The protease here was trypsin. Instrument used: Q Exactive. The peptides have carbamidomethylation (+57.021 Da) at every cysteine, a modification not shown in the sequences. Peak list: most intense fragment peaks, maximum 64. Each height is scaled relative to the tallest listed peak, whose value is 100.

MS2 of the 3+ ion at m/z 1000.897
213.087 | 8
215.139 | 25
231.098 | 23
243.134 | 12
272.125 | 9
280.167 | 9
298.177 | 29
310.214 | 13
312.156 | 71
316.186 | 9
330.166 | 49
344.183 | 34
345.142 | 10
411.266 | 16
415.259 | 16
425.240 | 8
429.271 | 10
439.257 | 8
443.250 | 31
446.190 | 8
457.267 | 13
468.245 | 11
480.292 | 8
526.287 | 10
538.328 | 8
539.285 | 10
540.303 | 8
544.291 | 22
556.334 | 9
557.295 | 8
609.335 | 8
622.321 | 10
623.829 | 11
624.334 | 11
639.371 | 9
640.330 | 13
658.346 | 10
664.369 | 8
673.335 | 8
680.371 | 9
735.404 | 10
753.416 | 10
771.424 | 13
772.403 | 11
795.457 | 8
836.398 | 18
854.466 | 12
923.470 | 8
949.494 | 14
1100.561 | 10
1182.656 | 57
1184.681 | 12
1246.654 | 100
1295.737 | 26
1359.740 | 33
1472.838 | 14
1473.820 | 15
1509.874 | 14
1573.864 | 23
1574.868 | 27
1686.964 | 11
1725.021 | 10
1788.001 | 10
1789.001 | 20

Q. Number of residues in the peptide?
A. Residues: 27.

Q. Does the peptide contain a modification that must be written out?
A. Yes, modified as follows: oxidation on M25.

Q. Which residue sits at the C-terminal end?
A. It is lysine (K).

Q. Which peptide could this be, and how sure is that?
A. VTEILTTAGDVITLTIIPTVIYEHM(ox)IK
Confidence in the match: almost certain, 99%
Also possible: none close

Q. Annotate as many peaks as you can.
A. internal TE-H2O 213.087, internal LT 215.139, internal TE 231.098, internal EI 243.134, internal GDV 272.125, internal PTV-H2O 280.167, internal PTV 298.177, b3-H2O 312.156, internal LTT 316.186, b3 330.166, internal TEI 344.183, internal TAGD 345.142, a4 415.259, b4-H2O 425.240, internal ILTT 429.271, b4 443.250, internal TEIL 457.267, y4-CH4SO 480.292, b5-H2O 538.328, y4 544.291, b5 556.334, y5-CH4SO 609.335, y10^2+ 623.829, y10^2+ 13C 624.334, b6-H2O 639.371, y5 673.335, y11^2+ 680.371, y6-CH4SO 772.403, y6 836.398, y10-CH4SO 1182.656, y10 1246.654, y11-CH4SO 1295.737, y11 1359.740, y13-CH4SO 1509.874, y13 1573.864, y13 13C 1574.868, y14 1686.964, y15 1788.001, y15 13C 1789.001

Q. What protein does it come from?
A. Syntenin-2 (Sdcbp2, Q99JZ0), residues 248 to 274.

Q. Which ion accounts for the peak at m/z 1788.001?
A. The signal at m/z 1788.001 corresponds to y15, namely the last 15 residues (TLTIIPTVIYEHMIK), charge 1+.